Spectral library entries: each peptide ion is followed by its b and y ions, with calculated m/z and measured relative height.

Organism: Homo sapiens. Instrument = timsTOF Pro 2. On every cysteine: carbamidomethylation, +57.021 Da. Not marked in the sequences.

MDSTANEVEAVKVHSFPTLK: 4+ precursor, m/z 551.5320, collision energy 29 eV
247.075, 32 b2
361.245, 52 y3
415.232, 10 y7^2+
458.297, 64 y4
506.192, 97 b5
528.814, 69 y9^2+
578.348, 38 y10^2+
605.366, 50 y5
613.866, 100 y11^2+
620.234, 25 b6
678.388, 79 y12^2+
692.398, 22 y6
727.922, 29 y13^2+
749.277, 38 b7
792.443, 51 y14^2+
829.457, 63 y7
884.983, 22 y16^2+
928.525, 91 y8
1056.620, 50 y9
1155.688, 41 y10
1226.726, 13 y11
1355.768, 22 y12
1454.837, 22 y13

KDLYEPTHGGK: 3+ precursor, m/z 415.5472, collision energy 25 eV
357.213, 91 b3
398.215, 20 y4
499.262, 44 y5
596.315, 100 y6
649.319, 44 b5
725.358, 37 y7
888.421, 43 y8

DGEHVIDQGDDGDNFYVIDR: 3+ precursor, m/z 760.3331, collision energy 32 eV
290.146, 26 y2
403.230, 100 y3
406.719, 48 y6^2+
439.157, 22 b4
476.212, 18 b9^2+
502.298, 50 y4
533.725, 10 b10^2+
538.226, 49 b5
549.764, 30 y9^2+
591.239, 12 b11^2+
607.278, 19 y10^2+
619.750, 11 b12^2+
651.310, 30 b6
665.362, 74 y5
677.263, 18 b13^2+
734.285, 20 b14^2+
757.331, 22 y13^2+
766.337, 39 b7
807.819, 41 b15^2+
812.430, 11 y6
814.845, 10 y14^2+
889.350, 25 b16^2+
894.395, 5 b8
926.473, 4 y7
951.417, 16 b9
1066.444, 10 b10
1082.483, 10 y19^2+
1098.521, 19 y9
1181.471, 4 b11
1213.548, 13 y10
1238.492, 8 b12
1328.575, 8 y11
1353.519, 10 b13
1385.597, 14 y12
1467.562, 12 b14

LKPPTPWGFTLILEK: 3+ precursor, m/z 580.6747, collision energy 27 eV
339.239, 13 b3
389.239, 57 y3
502.324, 32 y4
537.340, 23 b5
602.342, 100 y10^2+
615.408, 75 y5
716.455, 36 y6
749.919, 55 y13^2+
813.966, 52 y14^2+
863.524, 14 y7
877.493, 13 b8
920.545, 60 y8
1106.625, 11 y9
1203.677, 22 y10
1304.725, 12 y11